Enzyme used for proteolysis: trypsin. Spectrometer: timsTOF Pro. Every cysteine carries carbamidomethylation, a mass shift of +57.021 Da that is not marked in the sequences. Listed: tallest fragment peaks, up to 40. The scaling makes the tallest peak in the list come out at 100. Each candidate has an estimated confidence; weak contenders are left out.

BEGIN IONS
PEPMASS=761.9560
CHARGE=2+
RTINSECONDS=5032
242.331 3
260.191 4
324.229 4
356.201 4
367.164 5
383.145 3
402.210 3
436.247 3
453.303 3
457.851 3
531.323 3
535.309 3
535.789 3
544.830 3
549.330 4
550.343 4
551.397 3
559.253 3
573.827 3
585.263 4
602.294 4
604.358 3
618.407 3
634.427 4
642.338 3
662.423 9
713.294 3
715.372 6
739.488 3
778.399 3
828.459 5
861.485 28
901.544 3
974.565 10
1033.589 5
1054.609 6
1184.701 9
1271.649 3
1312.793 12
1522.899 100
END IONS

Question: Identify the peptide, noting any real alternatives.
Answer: (pyro)-QVKPLIGSLNMVLK [0.99]

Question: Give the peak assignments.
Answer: 260.19 y2, 604.36 y5, 861.49 y8, 974.57 y9, 1184.70 y11, 1312.79 y12, 436.25 b4, 549.33 b5, 662.42 b6, 1033.59 b10, 531.32 b5-18, 901.54 b9-18, 573.83 b11-18(2+), 634.43 a6, 1522.90 precursor, 324.23 internal PLI

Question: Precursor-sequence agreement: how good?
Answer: The mass error is +1.4 ppm, as the calculated m/z is 761.9549.

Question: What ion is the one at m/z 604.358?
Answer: At m/z 604.358 the ion is y5, which denotes the last 5 residues (NMVLK), charge 1+.

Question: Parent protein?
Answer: Fibulin-1 (fbln1, A0A8C7VSU6, Oncorhynchus mykiss), residues 667 to 680; it is shared, with other genes numbering 3.

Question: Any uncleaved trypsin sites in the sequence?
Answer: There are none.